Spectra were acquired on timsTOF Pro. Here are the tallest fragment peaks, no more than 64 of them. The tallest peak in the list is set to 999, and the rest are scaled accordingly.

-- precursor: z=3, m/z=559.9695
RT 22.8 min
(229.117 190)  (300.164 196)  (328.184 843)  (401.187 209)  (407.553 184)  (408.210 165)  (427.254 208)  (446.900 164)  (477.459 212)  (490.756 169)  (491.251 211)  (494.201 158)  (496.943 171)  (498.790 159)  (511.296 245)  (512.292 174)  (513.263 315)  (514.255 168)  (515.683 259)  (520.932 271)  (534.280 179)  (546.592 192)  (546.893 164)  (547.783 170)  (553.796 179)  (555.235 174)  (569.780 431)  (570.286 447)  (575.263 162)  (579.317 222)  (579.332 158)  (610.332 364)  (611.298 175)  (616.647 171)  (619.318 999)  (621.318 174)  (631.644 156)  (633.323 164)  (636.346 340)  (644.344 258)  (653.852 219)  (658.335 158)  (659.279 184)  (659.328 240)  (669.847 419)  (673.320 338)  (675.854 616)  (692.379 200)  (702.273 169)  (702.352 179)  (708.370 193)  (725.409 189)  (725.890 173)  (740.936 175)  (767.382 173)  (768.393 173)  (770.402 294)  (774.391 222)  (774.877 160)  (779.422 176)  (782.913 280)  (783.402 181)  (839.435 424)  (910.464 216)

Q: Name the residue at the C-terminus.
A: N = asparagine.

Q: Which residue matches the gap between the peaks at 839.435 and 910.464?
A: Subtraction gives 71.029, which matches the residue mass of alanine (A) (71.037).

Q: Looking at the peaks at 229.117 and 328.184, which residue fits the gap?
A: The spacing of 99.067 matches valine (V), whose residue mass is 99.068.

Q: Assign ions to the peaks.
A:
229.117,b2
328.184,b3
427.254,internal DVLV
511.296,y4
569.780,y10^2
570.286,y10^2 M+1
619.318,y11^2
675.854,y12^2
768.393,y6
774.391,y14-NH3^2
839.435,y7
910.464,y8

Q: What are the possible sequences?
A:
#1 IDVLVNNAAEQHLKN: confident

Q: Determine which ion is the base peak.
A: Peak at m/z 619.318, assigned y11^2: the last 11 residues (VNNAAEQHLKN), charge 2+.